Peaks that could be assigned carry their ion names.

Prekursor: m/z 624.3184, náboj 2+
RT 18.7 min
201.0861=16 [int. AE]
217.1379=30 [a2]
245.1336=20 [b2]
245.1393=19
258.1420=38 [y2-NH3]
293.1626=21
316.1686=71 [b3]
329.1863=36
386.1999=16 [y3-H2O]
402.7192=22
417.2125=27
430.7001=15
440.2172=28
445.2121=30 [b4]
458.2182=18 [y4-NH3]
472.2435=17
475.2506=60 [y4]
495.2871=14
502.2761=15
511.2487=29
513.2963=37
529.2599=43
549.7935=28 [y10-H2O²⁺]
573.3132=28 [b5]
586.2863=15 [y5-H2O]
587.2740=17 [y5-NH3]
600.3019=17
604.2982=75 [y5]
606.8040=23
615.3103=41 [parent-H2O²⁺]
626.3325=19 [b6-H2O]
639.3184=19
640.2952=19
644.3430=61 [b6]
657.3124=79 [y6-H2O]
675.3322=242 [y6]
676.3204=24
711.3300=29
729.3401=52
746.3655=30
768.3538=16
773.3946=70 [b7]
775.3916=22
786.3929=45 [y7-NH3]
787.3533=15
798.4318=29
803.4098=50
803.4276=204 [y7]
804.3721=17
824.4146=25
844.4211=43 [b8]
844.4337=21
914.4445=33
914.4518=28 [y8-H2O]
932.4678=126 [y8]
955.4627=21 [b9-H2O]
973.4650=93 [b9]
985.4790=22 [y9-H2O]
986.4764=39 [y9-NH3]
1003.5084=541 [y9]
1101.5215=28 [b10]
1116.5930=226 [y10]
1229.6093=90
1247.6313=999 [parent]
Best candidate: MLAEKAEAEQK
Est. probability: 99%
Modified residues: none
Elemental formula: C52H90N14O19S
Calculated mass: 1246.6227 Da
Matched intensity: 80%
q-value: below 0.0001
Species: Chryseobacterium nematophagum
Observed mass: 1246.622 Da
Order not fixed by the main ion series: none

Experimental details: Biological source: Chryseobacterium nematophagum. The study asks how Rhs toxin complexes (RtnA, RtnB, RtnC) of Chryseobacterium nematophagum are secreted and whether secretion depends on the type IX secretion system. Culture supernatant proteins (secretomes) from wild type and a T9SS mutant were compared by label-free proteomics, three replicates each. The sample: material: culture supernatant (secreted proteins); genotype: wild type; time: overnight culture; extract: TCA precipitation. Protein cleavage by trypsin. Acquisition instrument: timsTOF HT.